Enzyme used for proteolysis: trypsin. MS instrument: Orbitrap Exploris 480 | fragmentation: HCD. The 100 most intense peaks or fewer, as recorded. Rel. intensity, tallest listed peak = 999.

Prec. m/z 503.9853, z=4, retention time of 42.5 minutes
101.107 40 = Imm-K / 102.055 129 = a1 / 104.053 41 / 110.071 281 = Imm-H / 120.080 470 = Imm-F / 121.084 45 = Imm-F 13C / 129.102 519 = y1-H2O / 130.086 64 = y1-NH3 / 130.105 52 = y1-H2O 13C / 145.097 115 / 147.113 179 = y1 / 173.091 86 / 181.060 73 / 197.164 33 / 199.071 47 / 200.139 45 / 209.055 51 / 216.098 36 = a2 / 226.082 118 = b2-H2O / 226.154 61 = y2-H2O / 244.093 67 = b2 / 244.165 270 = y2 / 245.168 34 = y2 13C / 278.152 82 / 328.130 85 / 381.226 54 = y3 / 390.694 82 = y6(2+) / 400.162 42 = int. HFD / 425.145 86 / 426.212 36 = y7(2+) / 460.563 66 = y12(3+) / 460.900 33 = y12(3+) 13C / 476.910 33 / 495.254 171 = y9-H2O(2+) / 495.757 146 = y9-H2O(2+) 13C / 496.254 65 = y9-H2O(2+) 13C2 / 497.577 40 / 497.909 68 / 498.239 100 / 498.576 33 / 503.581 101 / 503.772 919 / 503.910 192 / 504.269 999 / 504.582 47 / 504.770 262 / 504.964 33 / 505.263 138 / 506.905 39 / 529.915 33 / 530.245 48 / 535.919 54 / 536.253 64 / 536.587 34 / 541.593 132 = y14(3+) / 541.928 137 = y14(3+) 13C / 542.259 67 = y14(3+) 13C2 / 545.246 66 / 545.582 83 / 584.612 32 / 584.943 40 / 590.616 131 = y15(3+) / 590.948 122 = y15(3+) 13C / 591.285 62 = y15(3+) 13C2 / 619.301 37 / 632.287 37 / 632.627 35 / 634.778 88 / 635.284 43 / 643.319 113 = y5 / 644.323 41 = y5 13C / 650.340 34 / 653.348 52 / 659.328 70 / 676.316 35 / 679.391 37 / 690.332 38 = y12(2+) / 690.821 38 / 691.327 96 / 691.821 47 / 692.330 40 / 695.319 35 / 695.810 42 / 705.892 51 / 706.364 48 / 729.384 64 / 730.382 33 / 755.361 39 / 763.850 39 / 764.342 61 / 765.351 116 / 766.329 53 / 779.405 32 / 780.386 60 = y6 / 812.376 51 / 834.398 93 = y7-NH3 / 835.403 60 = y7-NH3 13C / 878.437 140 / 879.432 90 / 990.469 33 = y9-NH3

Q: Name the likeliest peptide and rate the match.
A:
1. ENFNEDRTGVAHFDHPK (confident)

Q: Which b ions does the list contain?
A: b2.

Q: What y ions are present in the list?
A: y1, y2, y3, y5, y6, y7, y12, y14 and y15.